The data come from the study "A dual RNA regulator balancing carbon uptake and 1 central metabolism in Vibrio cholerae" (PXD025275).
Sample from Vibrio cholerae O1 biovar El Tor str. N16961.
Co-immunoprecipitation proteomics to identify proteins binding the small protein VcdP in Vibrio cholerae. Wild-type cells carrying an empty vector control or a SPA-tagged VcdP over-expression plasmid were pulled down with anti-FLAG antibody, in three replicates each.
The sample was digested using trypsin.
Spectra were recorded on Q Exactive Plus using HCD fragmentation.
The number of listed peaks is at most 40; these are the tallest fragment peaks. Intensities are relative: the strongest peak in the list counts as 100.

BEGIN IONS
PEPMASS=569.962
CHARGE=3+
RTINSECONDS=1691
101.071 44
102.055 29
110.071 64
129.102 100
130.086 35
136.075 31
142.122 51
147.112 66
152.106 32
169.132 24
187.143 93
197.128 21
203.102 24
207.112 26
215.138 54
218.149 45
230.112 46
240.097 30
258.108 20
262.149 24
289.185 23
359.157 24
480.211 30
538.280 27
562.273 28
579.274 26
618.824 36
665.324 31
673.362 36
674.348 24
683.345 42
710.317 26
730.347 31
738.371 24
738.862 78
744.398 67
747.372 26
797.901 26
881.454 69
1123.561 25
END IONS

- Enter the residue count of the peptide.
  15 amino acid residues.

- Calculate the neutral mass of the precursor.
  Applying (m/z − 1.00728) × 3 yields 1706.864 Da.

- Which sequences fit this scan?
  #1 LTQELNQHAQQQAAK | 99%

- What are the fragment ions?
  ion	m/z
immonium Q	101.071
immonium E	102.055
immonium H	110.071
y1-H2O	129.102
y1-NH3	130.086
y1	147.112
a2	187.143
b2-H2O	197.128
b2	215.138
y2	218.149
int. TQ	230.112
int. QE-H2O	240.097
int. QE	258.108
y3	289.185
int. TQE	359.157
y11 2+	618.824
y6	673.362
y12 2+	683.345
y13-H2O 2+	738.371
y13-NH3 2+	738.862
y7	744.398
y13 2+	747.372
y14 2+	797.901
y8	881.454
y10	1123.561

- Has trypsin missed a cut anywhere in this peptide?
  No.

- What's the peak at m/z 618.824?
  m/z 618.824 is y11 2+: the last 11 residues (LNQHAQQQAAK), charge 2+.

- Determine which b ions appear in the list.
  b2.